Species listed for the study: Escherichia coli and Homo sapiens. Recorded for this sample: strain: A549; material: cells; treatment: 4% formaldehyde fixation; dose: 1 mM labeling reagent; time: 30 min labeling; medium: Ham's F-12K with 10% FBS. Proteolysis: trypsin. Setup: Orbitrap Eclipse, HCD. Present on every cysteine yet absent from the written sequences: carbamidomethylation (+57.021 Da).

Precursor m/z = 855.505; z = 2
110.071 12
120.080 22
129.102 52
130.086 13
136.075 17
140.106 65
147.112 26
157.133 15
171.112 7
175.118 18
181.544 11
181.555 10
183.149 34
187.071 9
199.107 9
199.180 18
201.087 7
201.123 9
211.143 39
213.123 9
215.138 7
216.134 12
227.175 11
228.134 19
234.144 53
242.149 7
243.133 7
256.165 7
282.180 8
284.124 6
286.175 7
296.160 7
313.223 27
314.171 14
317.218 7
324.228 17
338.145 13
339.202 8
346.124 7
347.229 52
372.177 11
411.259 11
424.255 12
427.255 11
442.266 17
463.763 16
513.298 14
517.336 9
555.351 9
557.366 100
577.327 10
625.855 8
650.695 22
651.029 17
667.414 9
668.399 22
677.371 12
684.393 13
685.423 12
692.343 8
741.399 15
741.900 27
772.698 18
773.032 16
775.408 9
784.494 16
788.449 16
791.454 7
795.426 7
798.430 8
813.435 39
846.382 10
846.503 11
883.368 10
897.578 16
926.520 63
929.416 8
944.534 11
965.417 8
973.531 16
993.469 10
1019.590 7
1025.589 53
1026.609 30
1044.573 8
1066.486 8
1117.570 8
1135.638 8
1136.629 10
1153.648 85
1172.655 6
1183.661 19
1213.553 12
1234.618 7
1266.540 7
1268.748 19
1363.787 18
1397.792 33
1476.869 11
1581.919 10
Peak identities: 147.112 (y1); 234.144 (y2); 347.229 (y3); 557.366 (y5); 685.423 (y6); 784.494 (y7); 897.578 (y8); 1268.748 (y11); 1397.792 (y12); 1581.919 (y13); 791.454 (y13²⁺); 313.223 (b2); 442.266 (b3); 555.351 (b4); 684.393 (b5); 813.435 (b6); 926.520 (b7); 463.763 (b7²⁺); 1025.589 (b8); 513.298 (b8²⁺); 1153.648 (b9); 577.327 (b9²⁺); 625.855 (b10²⁺); 1363.787 (b11); 1476.869 (b12); 129.102 (y1-H2O); 130.086 (y1-NH3); 216.134 (y2-H2O); 667.414 (y6-H2O); 668.399 (y6-NH3); 424.255 (b3-H2O); 795.426 (b6-H2O); 1135.638 (b9-H2O); 1136.629 (b9-NH3); 846.503 (parent-H2O²⁺); 183.149 (PI-CO internal); 199.180 (II-CO internal); 201.123 (IS internal); 211.143 (PI internal); 215.138 (EL-CO internal); 227.175 (II internal); 228.134 (VQ internal); 243.133 (EL internal); 286.175 (K[Propionyl]E-CO internal); 296.160 (K[Propionyl]E-H2O internal); 314.171 (K[Propionyl]E internal); 324.228 (PII internal); 339.202 (QPI internal); 372.177 (ELE internal); 411.259 (PIIS internal); 427.255 (K[Propionyl]EL internal)
Candidate peptides: {"KK[Propionyl]ELEEIVQPIISK": "90%"}
Elemental formula: C78H136N18O24
Stretches of unproven order: none